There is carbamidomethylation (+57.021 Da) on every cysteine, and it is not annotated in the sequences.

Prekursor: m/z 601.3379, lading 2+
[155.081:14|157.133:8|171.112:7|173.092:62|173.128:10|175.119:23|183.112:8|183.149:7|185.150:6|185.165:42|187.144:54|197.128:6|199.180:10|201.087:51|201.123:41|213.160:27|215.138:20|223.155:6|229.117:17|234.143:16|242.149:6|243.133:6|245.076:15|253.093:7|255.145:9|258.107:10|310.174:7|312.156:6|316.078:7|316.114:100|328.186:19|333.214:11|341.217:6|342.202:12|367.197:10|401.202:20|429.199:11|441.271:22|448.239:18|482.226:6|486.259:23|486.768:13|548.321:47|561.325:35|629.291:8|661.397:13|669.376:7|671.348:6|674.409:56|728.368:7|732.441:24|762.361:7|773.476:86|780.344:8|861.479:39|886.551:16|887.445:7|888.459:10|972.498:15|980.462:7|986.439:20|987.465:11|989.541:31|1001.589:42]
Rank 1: AEDIVILDVSK
Reliability: 99%
Mods: none; Calculated mass: 1200.6602 Da; Share of listed intensity explained: 45%; Source protein: Ribosomal silencing factor RsfS (rsfS, O67309); Protein's organism: Aquifex aeolicus; Observed mass: 1200.661 Da; Order taken from the database: A1-E2, S10-K11
Annotated peaks: 234.14 [y2]; 333.21 [y3]; 448.24 [y4]; 561.33 [y5]; 674.41 [y6]; 773.48 [y7]; 886.55 [y8]; 1001.59 [y9]; 201.09 [b2]; 316.11 [b3]; 429.20 [b4]; 173.09 [a2]; 401.20 [a4]; 328.19 [internal DIV]; 342.20 [internal ILD]; 441.27 [internal DIVI]
Probably co-isolated: VLQEALPYIR (2+, m/z 601.35): 175.12 [y1]; 213.16 [b2]; 341.22 [b3]; 548.32 [y4]; 732.44 [y6]; 861.48 [y7]; 989.54 [y8]

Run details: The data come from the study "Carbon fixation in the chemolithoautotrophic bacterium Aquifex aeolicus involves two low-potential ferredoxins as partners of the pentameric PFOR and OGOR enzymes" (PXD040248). The sample was taken from Aquifex aeolicus. For digestion, trypsin was used. Run on Q Exactive, fragmented with HCD.